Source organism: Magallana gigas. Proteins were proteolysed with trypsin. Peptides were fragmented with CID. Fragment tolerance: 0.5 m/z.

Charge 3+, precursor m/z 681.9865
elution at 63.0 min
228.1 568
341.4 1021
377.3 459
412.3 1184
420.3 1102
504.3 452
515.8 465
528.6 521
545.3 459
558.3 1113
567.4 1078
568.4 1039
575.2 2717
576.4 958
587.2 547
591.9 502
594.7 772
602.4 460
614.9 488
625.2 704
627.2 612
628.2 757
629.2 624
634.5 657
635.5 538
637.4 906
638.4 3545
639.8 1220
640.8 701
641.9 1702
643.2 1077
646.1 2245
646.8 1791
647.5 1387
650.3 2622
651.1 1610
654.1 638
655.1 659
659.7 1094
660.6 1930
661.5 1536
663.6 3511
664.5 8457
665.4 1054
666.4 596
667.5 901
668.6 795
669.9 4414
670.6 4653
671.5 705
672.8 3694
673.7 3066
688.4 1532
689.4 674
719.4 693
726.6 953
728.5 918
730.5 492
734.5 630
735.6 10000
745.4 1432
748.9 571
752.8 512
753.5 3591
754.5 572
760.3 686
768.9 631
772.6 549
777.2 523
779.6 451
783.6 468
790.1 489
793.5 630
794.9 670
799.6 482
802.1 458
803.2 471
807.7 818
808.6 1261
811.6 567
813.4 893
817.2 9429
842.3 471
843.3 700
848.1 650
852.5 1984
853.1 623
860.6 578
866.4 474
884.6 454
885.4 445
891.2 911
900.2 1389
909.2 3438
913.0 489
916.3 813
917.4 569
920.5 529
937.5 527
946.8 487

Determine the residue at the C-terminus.
Arginine (R)

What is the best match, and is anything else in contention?
1. NLLAYIGPGDNYDAM[Oxidation]SSAR | 99%

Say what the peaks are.
420.3 -> y4; 567.4 -> y5; 638.4 -> y6; 753.5 -> y7; 916.3 -> y8; 650.3 -> y12(2+); 735.6 -> y14(2+); 817.2 -> y15(2+); 852.5 -> y16(2+); 909.2 -> y17(2+); 412.3 -> b4; 575.2 -> b5; 688.4 -> b6; 745.4 -> b7; 842.3 -> b8; 813.4 -> b15(2+); 558.3 -> b5-NH3; 637.4 -> b12-H2O(2+); 689.4 -> b6 isotope; 754.5 -> y7 isotope; 917.4 -> y8 isotope